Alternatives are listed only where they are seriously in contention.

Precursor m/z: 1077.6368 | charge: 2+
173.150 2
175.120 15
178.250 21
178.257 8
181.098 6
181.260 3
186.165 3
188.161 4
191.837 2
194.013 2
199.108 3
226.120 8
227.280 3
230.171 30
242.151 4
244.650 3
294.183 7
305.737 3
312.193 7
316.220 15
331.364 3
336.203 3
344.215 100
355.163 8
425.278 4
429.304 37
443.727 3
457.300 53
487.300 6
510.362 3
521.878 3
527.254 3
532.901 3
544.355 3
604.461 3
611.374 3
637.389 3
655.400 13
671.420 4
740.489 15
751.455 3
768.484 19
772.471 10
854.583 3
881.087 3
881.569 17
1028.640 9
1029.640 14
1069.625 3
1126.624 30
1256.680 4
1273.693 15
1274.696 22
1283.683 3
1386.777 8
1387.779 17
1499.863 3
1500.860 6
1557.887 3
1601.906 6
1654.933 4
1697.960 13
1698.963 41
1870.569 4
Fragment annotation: y1 at 175.120; int. PT-H2O at 181.098; int. PT at 199.108; int. PQ at 226.120; intact tag at 230.171; int. ALG at 242.151; int. LPT-H2O at 294.183; int. LPT at 312.193; a1 at 316.220; b1 at 344.215; int. PQE at 355.163; int. LPTL at 425.278; a2 at 429.304; b2 at 457.300; y5 at 487.300; b4-H2O at 637.389; b4 at 655.400; y7 at 671.420; a5 at 740.489; b5-NH3 at 751.455; b5 at 768.484; y8 at 772.471; b6 at 881.569; b7 at 1028.640; y11 at 1126.624; y12 at 1273.693; y12+i at 1274.696; y13 at 1386.777; y14 at 1499.863; y14+i at 1500.860; y16 at 1697.960
Putative peptide: [TMT6plex]-NLPTLIFPQETALGALAR (prob. 99%)
Chemical formula: C96[13C]4H165N24[15N]O27
Calculated mass: 2153.2411 Da
Intensity explained: 72%
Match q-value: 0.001
Neutral mass: 2153.259 Da

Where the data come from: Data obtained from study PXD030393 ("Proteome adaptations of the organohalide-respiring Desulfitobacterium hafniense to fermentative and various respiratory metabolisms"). This one is from Desulfitobacterium hafniense DCB-2. Sample details: strain: DCB-2; material: cells; extract: OFF-Gel peptide fraction; fraction: 07. The protein sample was treated with trypsin for digestion. Instrument: Orbitrap Fusion Lumos; fragmentation: HCD.